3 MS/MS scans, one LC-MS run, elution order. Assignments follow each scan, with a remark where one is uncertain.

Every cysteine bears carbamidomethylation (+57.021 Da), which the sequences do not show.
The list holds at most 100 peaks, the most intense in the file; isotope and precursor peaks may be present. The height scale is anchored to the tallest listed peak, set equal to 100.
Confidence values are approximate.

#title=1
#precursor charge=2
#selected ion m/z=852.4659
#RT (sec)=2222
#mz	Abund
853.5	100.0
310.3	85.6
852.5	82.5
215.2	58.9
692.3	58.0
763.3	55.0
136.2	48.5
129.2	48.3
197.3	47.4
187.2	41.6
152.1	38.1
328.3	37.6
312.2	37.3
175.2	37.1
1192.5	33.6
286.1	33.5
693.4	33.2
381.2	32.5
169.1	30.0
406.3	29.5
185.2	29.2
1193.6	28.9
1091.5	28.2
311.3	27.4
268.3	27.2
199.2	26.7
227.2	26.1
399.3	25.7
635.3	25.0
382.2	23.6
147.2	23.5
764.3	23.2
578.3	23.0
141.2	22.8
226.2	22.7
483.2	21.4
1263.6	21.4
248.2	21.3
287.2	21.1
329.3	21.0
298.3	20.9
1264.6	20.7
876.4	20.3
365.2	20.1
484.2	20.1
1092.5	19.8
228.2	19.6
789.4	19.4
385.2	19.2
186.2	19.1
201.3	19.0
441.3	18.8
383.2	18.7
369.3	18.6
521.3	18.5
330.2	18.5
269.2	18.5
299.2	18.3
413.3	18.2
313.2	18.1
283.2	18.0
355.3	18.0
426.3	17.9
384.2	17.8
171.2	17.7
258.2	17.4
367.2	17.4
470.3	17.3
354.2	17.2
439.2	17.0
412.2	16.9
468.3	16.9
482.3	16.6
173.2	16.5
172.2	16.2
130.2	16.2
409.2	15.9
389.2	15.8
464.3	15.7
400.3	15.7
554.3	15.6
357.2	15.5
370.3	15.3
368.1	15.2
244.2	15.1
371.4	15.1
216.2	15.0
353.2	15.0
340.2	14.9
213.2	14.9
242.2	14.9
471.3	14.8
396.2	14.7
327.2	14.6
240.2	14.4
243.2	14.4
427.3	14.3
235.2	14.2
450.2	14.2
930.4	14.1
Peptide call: ITILATGGTIAGGGDSATK, probability 99%
Molecular formula: C72H126N20O27 | Calculated mass: 1702.9101 Da | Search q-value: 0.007 | Cleavage: one end was not made by the enzyme
Peak labels: b3-H2O = 310.3, b2 = 215.2, y8 = 692.3, y9 = 763.3, y1-H2O = 129.2, a2 = 187.2, b3 = 328.3, y14 = 1192.5, y8 M+1 = 693.4, y4 = 406.3, y14 M+1 = 1193.6, y13 = 1091.5, y7 = 635.3, y1 = 147.2, y9 M+1 = 764.3, y6 = 578.3, y15 = 1263.6, y2 = 248.2, y15 M+1 = 1264.6, y10 = 876.4, y13 M+1 = 1092.5, b4 = 441.3, y5 = 521.3, a4 = 413.3, y4-NH3 = 389.2

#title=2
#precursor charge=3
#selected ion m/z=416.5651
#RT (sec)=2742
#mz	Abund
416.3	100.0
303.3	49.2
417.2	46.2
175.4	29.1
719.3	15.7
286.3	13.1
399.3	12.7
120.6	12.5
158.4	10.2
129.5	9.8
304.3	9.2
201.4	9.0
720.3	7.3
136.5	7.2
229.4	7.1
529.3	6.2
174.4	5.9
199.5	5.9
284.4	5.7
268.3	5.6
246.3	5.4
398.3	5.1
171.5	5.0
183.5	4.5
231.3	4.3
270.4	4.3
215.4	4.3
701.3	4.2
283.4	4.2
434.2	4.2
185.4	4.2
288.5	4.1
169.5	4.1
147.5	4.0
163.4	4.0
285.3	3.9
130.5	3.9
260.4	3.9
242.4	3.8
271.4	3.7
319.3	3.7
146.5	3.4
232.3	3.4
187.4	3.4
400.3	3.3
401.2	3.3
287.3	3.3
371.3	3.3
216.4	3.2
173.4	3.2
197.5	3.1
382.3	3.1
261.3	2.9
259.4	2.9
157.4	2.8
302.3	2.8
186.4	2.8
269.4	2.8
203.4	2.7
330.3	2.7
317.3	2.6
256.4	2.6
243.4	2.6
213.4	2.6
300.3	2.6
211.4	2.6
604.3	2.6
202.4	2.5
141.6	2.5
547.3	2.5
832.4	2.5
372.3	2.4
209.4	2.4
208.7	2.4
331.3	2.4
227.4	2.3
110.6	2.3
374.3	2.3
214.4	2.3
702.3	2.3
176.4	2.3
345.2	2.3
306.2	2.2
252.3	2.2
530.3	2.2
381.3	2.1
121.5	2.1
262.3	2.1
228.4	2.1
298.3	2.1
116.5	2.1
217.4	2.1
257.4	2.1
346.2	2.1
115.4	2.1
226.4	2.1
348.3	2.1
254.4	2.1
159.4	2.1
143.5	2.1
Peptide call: KW[Trp->Kynurenin]DLGDIIGAR, probability 90%
Molecular formula: C55H90N16O17 | Calculated mass: 1246.6670 Da | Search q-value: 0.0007
Peak labels: y3 = 303.3, y1 = 175.4, b6 = 719.3, y3-NH3 = 286.3, b6 M+1 = 720.3, y2 = 246.3, y4-H2O = 398.3, b3 = 434.2, b2 = 319.3, b4 = 547.3

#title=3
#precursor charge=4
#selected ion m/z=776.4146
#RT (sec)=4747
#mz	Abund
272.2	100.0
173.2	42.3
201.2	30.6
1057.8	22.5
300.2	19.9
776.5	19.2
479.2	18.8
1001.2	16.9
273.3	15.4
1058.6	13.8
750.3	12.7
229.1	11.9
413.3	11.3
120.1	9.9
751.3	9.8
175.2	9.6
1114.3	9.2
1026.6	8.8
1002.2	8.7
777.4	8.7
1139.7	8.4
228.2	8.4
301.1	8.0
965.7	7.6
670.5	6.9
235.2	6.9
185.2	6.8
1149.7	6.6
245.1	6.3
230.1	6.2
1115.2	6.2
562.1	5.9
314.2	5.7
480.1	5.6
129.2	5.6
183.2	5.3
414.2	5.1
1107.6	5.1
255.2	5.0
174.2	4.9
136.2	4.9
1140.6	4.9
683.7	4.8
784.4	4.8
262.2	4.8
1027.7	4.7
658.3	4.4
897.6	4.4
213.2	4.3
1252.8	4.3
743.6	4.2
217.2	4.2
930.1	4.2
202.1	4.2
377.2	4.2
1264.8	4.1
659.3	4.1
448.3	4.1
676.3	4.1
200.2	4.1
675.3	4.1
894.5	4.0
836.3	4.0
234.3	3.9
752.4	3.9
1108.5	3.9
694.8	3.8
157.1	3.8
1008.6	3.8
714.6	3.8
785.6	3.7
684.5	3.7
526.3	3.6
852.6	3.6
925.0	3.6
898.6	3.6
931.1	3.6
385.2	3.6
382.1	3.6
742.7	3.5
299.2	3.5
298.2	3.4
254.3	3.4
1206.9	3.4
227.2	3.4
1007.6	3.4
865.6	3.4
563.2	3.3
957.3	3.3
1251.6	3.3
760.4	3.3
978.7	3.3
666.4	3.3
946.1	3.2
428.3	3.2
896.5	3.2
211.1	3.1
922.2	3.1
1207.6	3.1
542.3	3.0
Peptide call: TVINFDN[Deamidated]AIIAAGSRPIQLPFIPHEDPR, probability 70%; TVINFDNAIIAAGSRPIQLPFIPHEDPR selected as M+1, probability 5%; TVIN[Deamidated]FDNAIIAAGSRPIQLPFIPHEDPR, probability 5%; TVINFDNAIIAAGSRPIQ[Deamidated]LPFIPHEDPR, probability 5%
Peak labels (first sequence): y2 = 272.2, a2 = 173.2, b2 = 201.2, y19++ = 1057.8, y18++ = 1001.2, y6 = 750.3, immonium F = 120.1, y1 = 175.2, y20++ = 1114.3, y17++ = 965.7, y21++ = 1149.7, b3 = 314.2, y9 = 1107.6, y16++ = 930.1, y23++ = 1264.8, y9 M+1 = 1108.5, b4 = 428.3

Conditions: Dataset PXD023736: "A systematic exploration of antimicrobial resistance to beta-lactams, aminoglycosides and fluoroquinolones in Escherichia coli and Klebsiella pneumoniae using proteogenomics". The biological material was derived from Escherichia coli. Experimental condition: material: cell pellet; medium: Mueller-Hinton II broth; time: overnight culture. The sample was digested using trypsin. Fragmentation was carried out by HCD, with Orbitrap Fusion Lumos as the instrument. Fragment masses are of low resolution, good to about 0.5 m/z.